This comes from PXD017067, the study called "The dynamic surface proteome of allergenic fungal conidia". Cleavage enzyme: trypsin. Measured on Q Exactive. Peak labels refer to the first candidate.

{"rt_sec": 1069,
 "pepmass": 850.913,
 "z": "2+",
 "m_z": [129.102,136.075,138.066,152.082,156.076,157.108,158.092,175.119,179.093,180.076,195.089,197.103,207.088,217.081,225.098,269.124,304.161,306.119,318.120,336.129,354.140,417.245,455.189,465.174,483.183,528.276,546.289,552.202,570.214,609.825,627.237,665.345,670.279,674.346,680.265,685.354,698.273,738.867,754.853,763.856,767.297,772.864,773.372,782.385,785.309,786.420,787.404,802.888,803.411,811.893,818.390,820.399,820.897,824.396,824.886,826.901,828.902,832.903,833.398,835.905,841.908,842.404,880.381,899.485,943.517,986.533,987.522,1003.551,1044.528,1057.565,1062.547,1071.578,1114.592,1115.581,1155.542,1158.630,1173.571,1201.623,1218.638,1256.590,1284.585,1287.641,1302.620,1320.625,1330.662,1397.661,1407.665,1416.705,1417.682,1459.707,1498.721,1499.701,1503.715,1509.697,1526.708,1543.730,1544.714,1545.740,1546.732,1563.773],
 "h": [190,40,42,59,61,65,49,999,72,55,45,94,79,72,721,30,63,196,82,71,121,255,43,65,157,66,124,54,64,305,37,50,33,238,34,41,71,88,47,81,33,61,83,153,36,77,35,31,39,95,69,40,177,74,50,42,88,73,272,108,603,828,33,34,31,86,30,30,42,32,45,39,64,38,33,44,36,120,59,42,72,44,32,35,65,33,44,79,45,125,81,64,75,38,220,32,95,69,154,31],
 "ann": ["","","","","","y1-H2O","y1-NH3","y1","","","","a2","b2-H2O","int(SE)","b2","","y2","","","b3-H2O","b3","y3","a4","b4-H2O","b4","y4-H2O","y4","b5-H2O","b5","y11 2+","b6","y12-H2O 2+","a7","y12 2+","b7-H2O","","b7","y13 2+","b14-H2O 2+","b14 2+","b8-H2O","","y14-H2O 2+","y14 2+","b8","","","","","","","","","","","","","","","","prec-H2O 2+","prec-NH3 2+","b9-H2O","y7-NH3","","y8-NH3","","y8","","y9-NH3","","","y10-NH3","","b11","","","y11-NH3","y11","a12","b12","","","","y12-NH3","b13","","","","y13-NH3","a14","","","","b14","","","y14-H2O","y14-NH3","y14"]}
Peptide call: HSEESGASITRELER, 99%
PTMs: none
Formula: C68H113N23O28
Explained intensity: 70%
Bonds covered: 12 of 14
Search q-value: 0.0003
Protein: Large ribosomal subunit protein uL3 (AA0117_g3073, A0A177D6A5)